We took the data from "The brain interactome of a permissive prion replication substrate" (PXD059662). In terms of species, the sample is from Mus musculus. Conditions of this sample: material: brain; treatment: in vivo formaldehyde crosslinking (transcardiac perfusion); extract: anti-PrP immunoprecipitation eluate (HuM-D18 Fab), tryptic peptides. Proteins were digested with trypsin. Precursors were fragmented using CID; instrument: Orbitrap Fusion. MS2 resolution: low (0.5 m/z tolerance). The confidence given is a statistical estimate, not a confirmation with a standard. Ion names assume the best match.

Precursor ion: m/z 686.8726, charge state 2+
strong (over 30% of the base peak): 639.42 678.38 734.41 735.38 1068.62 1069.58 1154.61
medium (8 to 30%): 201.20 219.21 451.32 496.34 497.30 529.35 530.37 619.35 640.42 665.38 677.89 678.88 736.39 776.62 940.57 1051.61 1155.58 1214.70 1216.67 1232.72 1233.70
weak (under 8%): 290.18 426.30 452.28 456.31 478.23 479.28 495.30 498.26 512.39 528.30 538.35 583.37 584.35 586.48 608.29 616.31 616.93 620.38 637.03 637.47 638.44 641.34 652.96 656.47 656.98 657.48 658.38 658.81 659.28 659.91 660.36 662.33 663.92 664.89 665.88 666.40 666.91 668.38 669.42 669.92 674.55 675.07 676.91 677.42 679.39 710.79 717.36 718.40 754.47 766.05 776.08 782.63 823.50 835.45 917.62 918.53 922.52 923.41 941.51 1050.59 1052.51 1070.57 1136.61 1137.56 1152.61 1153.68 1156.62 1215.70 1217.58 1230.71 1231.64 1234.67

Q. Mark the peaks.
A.
m/z 451.32: y1 +K[+304.2054]
m/z 538.35: y2 +S
m/z 639.42: y3 +T
m/z 754.47: y4 +D
m/z 917.62: y5 +Y
m/z 1216.67: y7 +WI
m/z 456.31: b3 +RWI
m/z 619.35: b4 +Y
m/z 734.41: b5 +D
m/z 835.45: b6 +T
m/z 922.52: b7 +S
m/z 717.36: b5-NH3
m/z 677.89: parent-H2O 2+
m/z 452.28: y1 isotope
m/z 620.38: b4 isotope
m/z 640.42: y3 isotope
m/z 718.40: b5-NH3 isotope
m/z 735.38: b5 isotope
m/z 918.53: y5 isotope
m/z 1217.58: y7 isotope

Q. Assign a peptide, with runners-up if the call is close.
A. RWIYDTSK[+304.2054]
Estimated probability: 98%

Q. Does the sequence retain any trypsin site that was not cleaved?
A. 1 missed, following R1.

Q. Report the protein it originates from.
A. Ig kappa chain V-VI region NQ2-48.2.2 (P04941), residues 45 to 52; number of other genes with the same peptide: 7.

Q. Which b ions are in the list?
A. b3, b4, b5, b6 and b7.

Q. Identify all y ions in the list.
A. y1, y2, y3, y4, y5 and y7.